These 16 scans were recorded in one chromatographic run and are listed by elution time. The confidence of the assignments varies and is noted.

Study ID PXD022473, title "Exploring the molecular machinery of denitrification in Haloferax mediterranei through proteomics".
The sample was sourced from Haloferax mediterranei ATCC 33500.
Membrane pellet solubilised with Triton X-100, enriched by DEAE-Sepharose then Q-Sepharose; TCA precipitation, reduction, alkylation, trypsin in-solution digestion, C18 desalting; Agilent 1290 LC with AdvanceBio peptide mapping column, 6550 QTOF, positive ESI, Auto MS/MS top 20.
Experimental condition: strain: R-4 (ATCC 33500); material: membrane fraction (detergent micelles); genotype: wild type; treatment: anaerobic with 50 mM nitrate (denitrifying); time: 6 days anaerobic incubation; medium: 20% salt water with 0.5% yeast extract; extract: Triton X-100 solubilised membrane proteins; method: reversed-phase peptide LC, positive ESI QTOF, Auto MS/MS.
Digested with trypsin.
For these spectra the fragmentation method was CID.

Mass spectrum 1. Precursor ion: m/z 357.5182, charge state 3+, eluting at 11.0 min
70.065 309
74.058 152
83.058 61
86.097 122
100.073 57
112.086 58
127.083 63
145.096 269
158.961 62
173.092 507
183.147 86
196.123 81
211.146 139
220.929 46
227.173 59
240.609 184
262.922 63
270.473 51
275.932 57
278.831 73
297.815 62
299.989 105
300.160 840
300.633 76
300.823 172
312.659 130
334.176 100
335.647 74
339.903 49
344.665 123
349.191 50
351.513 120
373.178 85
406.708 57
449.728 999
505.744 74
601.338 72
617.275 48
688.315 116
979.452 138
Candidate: ATPIAHTM[Oxidation]GR (85%)
Formula: C44H75N15O14S; Neutral mass: 1069.533 Da
Interpreted peaks:
- 240.61: y4++
- 617.28: y5
- 688.32: y6
- 344.67: y6++
- 449.73: y8++
- 173.09: b2
- 300.63: y5-NH3++
- 145.10: a2
- 351.51: prec-H2O+++
- 70.07: imm P
- 74.06: imm T
- 86.10: imm L/I
- 112.09: imm R-NH3

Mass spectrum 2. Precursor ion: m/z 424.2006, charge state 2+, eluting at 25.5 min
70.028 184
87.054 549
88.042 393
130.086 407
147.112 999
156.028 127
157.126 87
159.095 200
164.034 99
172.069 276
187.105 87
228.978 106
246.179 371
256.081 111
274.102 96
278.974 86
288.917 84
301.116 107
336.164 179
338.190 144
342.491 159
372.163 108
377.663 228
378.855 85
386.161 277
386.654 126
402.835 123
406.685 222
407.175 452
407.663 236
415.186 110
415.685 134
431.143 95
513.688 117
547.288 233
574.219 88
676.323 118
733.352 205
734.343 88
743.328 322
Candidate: NGEDWVK (99%)
Formula: C37H54N10O13; Neutral mass: 846.387 Da
Interpreted peaks:
- 147.11: y1
- 246.18: y2
- 547.29: y4
- 676.32: y5
- 733.35: y6
- 172.07: b2
- 301.12: b3
- 130.09: y1-NH3
- 87.05: a1
- 415.69: prec-NH3++

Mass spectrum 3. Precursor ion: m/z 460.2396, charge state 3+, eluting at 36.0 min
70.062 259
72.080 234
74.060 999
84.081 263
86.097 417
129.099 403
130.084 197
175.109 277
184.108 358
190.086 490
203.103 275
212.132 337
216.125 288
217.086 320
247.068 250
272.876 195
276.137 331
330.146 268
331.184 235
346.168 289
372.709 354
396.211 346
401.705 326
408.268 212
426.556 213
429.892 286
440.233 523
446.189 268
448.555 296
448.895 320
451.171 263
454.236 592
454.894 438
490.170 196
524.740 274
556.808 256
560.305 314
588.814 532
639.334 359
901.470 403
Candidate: TTM[Oxidation]KPLMDNIAK (65%); alternatively TTMKPLM[Oxidation]DNIAK (35%)
Neutral mass: 1377.697 Da
Interpreted peaks (best match):
- 74.06: y1++
- 560.31: y5
- 901.47: y8
- 588.81: y10++
- 639.33: y11++
- 426.56: y11+++
- 203.10: b2
- 524.74: b9++
- 556.81: y10-CH4SO++
- 175.11: a2
- 454.24: prec-H2O+++
- 84.08: imm K-NH3
- 86.10: imm L/I

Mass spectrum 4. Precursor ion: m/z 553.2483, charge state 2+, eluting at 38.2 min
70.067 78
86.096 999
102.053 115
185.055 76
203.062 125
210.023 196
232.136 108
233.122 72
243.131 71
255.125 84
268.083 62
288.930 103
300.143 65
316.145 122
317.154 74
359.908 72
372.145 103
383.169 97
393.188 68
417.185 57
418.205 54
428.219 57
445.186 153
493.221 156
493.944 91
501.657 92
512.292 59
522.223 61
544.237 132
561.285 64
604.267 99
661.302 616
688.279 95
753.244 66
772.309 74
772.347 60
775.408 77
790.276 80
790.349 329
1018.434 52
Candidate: SDIEGWDAGR (90%)
Formula: C46H68N14O18; Neutral mass: 1104.482 Da
Interpreted peaks:
- 418.21: y4
- 661.30: y6
- 790.35: y7
- 316.15: b3
- 445.19: b4
- 772.35: y7-H2O
- 185.06: b2-H2O
- 544.24: prec-H2O++
- 243.13: internal IE
- 86.10: imm L/I
- 102.05: imm E

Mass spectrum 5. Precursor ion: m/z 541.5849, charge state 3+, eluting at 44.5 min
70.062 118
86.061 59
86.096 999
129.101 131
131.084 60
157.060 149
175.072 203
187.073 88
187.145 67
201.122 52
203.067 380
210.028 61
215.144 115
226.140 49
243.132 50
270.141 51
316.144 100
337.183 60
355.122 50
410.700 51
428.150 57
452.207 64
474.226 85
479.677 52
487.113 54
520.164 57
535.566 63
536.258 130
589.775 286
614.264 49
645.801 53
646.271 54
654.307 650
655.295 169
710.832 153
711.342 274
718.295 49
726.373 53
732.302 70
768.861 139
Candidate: SDIEGWDAGRYPEK (60%)
Neutral mass: 1621.733 Da
Interpreted peaks:
- 589.78: y10++
- 654.31: y11++
- 203.07: b2
- 129.10: y1-H2O
- 645.80: y11-NH3++
- 175.07: a2
- 187.07: internal EG
- 243.13: internal IE
- 70.06: imm P
- 86.10: imm L/I

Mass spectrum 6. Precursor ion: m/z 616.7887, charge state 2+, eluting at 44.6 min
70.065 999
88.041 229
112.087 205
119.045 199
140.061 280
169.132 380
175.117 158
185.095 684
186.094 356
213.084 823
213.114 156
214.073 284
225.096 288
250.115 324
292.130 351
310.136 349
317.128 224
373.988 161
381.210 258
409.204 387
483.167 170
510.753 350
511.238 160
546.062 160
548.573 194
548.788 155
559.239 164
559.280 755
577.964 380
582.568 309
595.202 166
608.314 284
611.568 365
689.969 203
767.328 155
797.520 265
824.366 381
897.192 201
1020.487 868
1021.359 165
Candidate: DPPVGC[Carbamidomethyl]PFSTR (99%)
Formula: C53H81N15O17S; Neutral mass: 1231.563 Da
Interpreted peaks:
- 175.12: y1
- 824.37: y7
- 1020.49: y9
- 510.75: y9++
- 559.28: y10++
- 213.08: b2
- 310.14: b3
- 409.20: b4
- 292.13: b3-H2O
- 88.04: a1
- 185.10: a2
- 381.21: a4
- 70.07: imm P
- 112.09: imm R-NH3

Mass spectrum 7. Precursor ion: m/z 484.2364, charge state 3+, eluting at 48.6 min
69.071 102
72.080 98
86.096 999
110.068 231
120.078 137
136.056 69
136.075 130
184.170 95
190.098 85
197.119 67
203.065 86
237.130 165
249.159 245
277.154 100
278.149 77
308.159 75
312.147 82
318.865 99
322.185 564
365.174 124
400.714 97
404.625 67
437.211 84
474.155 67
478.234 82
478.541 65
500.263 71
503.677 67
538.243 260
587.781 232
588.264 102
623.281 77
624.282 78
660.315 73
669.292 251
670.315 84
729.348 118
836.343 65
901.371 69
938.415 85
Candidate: IYVHESVADDFR (99%)
Formula: C65H95N17O21; Neutral mass: 1449.687 Da
Interpreted peaks:
- 322.19: y2
- 437.21: y3
- 623.28: y5
- 312.15: y5++
- 938.42: y8
- 538.24: y9++
- 587.78: y10++
- 277.15: b2
- 729.35: b6
- 660.32: y11-H2O++
- 249.16: a2
- 478.23: prec-H2O+++
- 72.08: imm V
- 86.10: imm L/I
- 110.07: imm H
- 120.08: imm F
- 136.08: imm Y

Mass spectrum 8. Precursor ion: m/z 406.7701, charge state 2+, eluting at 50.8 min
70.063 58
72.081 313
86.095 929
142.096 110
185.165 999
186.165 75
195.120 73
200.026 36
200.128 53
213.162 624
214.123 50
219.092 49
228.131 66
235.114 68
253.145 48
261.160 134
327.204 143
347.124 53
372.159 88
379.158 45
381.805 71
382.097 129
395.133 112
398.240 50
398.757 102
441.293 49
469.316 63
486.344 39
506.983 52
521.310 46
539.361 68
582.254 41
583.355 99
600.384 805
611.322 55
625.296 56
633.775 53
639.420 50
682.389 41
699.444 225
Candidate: LVNLVVR (90%)
Formula: C37H69N11O9; Neutral mass: 811.526 Da
Interpreted peaks:
- 486.34: y4
- 600.38: y5
- 699.44: y6
- 213.16: b2
- 327.20: b3
- 539.36: b5
- 469.32: y4-NH3
- 583.36: y5-NH3
- 185.17: a2
- 72.08: imm V
- 86.10: imm L/I

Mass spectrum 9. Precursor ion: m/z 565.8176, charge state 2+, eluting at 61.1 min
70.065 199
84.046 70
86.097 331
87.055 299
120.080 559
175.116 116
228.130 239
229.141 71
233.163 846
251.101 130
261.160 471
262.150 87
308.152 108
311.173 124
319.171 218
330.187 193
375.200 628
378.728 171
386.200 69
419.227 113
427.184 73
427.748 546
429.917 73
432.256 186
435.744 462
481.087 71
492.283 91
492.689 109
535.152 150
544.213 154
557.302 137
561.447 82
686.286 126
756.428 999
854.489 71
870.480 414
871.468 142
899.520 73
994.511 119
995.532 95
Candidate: FLNPVQIGSR (99%)
Formula: C51H83N15O14; Neutral mass: 1129.621 Da
Interpreted peaks:
- 175.12: y1
- 262.15: y2
- 319.17: y3
- 432.26: y4
- 756.43: y7
- 378.73: y7++
- 870.48: y8
- 435.74: y8++
- 492.28: y9++
- 261.16: b2
- 375.20: b3
- 233.16: a2
- 557.30: prec-NH3++
- 386.20: internal QIGS
- 70.07: imm P
- 86.10: imm L/I
- 87.06: imm N
- 120.08: imm F

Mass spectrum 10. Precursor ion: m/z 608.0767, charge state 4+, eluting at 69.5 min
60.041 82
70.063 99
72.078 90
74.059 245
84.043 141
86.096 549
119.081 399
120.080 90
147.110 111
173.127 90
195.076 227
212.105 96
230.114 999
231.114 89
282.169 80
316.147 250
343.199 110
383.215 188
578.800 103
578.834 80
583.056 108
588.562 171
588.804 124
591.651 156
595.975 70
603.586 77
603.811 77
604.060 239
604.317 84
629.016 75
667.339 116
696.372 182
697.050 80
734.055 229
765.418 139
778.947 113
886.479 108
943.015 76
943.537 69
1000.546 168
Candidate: TQLSDLSEPVRVEPLPHADVVK (90%)
Formula: C107H177N29O35; Neutral mass: 2428.278 Da
Interpreted peaks:
- 147.11: y1
- 74.06: y1++
- 173.13: y3++
- 765.42: y7
- 383.22: y7++
- 886.48: y16++
- 943.02: y17++
- 629.02: y17+++
- 1000.55: y18++
- 696.37: y19+++
- 734.06: y20+++
- 230.11: b2
- 343.20: b3
- 212.11: b2-H2O
- 603.59: prec-H2O++++
- 603.81: prec-NH3++++
- 316.15: internal LSD
- 70.06: imm P
- 72.08: imm V
- 84.04: imm E-H2O
- 86.10: imm L/I

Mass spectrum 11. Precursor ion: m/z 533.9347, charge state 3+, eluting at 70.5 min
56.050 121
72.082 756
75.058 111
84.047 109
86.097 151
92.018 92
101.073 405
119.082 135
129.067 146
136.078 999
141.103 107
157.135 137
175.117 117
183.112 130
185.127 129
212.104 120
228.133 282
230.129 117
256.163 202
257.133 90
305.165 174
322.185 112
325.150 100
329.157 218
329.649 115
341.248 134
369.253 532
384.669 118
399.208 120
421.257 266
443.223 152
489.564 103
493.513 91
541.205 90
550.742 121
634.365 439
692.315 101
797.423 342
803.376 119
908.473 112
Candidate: VQQSMTQYVNVFR (99%)
Formula: C70H110N20O21S; Neutral mass: 1598.782 Da
Interpreted peaks:
- 175.12: y1
- 322.19: y2
- 421.26: y3
- 634.37: y5
- 797.42: y6
- 228.13: b2
- 443.22: b4
- 803.38: b7
- 305.17: y2-NH3
- 908.47: y7-NH3
- 72.08: imm V
- 136.08: imm Y

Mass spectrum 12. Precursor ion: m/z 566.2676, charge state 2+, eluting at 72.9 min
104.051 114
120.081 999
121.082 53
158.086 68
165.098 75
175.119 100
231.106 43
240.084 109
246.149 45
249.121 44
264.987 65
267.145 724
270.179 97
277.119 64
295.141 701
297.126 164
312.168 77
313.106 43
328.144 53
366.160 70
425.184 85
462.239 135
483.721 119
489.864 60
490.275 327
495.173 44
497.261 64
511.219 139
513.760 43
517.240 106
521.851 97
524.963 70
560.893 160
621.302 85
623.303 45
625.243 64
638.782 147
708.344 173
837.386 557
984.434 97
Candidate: FFESMPFAR (99%)
Formula: C54H74N12O13S; Neutral mass: 1130.521 Da
Interpreted peaks:
- 175.12: y1
- 490.28: y4
- 708.34: y6
- 837.39: y7
- 295.14: b2
- 511.22: b4
- 483.72: y8-H2O++
- 267.15: a2
- 249.12: internal FE-CO
- 277.12: internal FE
- 104.05: imm M
- 120.08: imm F

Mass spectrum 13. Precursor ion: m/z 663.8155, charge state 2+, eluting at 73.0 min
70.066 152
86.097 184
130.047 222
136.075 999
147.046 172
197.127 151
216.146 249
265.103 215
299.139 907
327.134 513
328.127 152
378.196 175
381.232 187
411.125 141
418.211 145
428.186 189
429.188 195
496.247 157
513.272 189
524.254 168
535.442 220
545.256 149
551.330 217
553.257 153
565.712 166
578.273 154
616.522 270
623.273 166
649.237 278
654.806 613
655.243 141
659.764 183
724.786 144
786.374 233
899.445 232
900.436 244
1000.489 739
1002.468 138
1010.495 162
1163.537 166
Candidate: YYTLYEAFEK (85%)
Formula: C65H87N11O19; Neutral mass: 1325.616 Da
Interpreted peaks:
- 786.37: y6
- 899.45: y7
- 1000.49: y8
- 327.13: b2
- 428.19: b3
- 299.14: a2
- 654.81: prec-H2O++
- 86.10: imm L/I
- 136.08: imm Y

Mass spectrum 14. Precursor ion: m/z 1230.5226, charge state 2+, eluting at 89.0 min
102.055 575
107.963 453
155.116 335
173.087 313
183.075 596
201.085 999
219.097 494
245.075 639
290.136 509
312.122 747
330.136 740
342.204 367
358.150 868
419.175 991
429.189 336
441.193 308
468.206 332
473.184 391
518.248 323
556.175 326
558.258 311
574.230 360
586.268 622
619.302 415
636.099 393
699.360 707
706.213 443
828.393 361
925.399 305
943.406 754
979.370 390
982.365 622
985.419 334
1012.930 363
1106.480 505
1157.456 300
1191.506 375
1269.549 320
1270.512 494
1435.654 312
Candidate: IDEDLIEDYYQEDAETVEAEA (99%)
Formula: C105H154N22O46; Neutral mass: 2459.031 Da
Interpreted peaks:
- 219.10: y2
- 290.14: y3
- 419.18: y4
- 518.25: y5
- 619.30: y6
- 1191.51: y11
- 473.18: b4
- 586.27: b5
- 699.36: b6
- 828.39: b7
- 1106.48: b9
- 1269.55: b10
- 201.09: y2-H2O
- 925.40: b8-H2O
- 342.20: internal DLI
- 102.06: imm E

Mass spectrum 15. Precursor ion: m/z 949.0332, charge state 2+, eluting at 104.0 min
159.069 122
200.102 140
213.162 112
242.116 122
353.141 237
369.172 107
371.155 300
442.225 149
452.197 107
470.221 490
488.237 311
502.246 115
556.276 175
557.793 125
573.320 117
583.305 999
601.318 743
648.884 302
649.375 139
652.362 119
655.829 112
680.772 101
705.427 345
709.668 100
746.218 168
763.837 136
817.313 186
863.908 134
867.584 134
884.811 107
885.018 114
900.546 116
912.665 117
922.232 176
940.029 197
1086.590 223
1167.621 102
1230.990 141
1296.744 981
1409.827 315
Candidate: ETGTVLPIDAGLTIEVLR (60%)
Neutral mass: 1896.052 Da
Interpreted peaks:
- 900.55: y8
- 1296.74: y12
- 648.88: y12++
- 1409.83: y13
- 705.43: y13++
- 488.24: b5
- 601.32: b6
- 1167.62: b12
- 371.16: b4-H2O
- 470.22: b5-H2O
- 583.31: b6-H2O
- 573.32: a6
- 940.03: prec-H2O++

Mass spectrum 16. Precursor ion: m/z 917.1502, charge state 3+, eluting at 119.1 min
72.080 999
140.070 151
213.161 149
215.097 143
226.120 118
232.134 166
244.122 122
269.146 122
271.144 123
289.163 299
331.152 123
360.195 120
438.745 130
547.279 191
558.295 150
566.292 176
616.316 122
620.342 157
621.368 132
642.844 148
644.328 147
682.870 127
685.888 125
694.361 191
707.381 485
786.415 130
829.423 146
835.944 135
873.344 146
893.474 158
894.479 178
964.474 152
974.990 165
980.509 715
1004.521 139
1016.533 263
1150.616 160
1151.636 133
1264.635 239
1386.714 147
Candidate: VLDKFDQGIVDGVVNGISSVSLFAGGR (90%)
Formula: C122H197N33O39; Neutral mass: 2748.429 Da
Interpreted peaks:
- 289.16: y3
- 360.20: y4
- 620.34: y6
- 707.38: y7
- 893.47: y9
- 980.51: y10
- 1150.62: y12
- 1264.64: y13
- 213.16: b2
- 1016.53: b9
- 558.30: b10++
- 644.33: b12++
- 1386.71: b13
- 72.08: imm V
- 894.48: y9 isotope